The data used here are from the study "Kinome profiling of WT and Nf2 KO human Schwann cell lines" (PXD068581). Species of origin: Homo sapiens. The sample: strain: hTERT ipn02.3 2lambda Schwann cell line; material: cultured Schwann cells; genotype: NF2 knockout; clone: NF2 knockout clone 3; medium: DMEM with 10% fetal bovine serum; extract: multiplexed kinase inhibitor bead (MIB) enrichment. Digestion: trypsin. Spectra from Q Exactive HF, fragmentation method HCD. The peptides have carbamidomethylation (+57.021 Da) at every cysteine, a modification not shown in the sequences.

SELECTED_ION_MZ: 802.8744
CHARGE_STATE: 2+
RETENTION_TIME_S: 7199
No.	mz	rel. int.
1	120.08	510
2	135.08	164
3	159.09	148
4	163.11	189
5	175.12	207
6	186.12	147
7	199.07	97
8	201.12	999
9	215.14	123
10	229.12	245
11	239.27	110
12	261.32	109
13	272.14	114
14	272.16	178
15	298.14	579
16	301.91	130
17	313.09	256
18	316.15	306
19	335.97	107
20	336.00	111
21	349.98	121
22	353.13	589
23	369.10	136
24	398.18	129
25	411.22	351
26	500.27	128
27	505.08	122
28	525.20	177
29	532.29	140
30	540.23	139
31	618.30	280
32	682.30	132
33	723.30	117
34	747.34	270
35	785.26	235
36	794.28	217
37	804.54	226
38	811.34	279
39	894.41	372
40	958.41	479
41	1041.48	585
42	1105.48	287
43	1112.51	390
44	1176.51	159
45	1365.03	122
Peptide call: DISLAFFEAASMM[+15.9949]R, 50%; else DISLAFFEAASM[+15.9949]MR, 50%
The site of the modification is ambiguous.
Protein match: Tyrosine-protein kinase JAK1 (JAK1, P23458) | Residues: 630-643
Peak labels, assuming the first: 201.12 (a2); 1041.48 (y9-CH4SO); 298.14 (b3-H2O); 120.08 (imm(F)); 958.41 (y8); 1112.51 (y10-CH4SO); 894.41 (y8-CH4SO); 411.22 (b4-H2O); 316.15 (b3); 1105.48 (y9); 618.30 (y6-CH4SO); 811.34 (y7); 747.34 (y7-CH4SO); 229.12 (b2); 175.12 (y1); 272.16 (int(SLA)); 1176.51 (y10); 540.23 (y4); 682.30 (y6); 500.27 (b5)